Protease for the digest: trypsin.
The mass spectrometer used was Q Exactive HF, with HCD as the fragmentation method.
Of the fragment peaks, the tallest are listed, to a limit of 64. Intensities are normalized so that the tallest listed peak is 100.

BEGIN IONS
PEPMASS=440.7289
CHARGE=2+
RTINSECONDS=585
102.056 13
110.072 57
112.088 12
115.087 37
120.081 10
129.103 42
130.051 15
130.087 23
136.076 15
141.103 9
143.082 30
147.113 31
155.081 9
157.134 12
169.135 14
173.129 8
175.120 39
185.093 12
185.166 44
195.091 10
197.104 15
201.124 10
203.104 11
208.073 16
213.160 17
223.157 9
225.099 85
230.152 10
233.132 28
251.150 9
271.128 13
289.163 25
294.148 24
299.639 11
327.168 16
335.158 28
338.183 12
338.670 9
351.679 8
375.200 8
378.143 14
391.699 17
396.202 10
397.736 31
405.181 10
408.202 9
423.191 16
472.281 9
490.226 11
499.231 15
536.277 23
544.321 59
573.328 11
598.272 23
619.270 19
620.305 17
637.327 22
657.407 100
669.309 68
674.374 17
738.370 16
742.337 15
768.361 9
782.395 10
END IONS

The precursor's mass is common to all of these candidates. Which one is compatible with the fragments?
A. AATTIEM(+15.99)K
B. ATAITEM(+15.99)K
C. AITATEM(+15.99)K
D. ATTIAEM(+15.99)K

A, peptide AATTIEM(+15.99)K. For the b and y ions, the match counts are 7 for A, 4 for B, 3 for C and 3 for D.

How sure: 99%
Peak annotations:
102.06 imm E
115.09 a2
129.10 y1-H2O
130.09 y1-NH3
143.08 b2
147.11 y1
230.15 y2-CH4SO
294.15 y2
327.17 b4-H2O
396.20 y7-H2O++
405.18 y3-H2O
423.19 y3
472.28 y4-CH4SO
536.28 y4
573.33 y5-CH4SO
620.31 y5-NH3
637.33 y5
674.37 y6-CH4SO
738.37 y6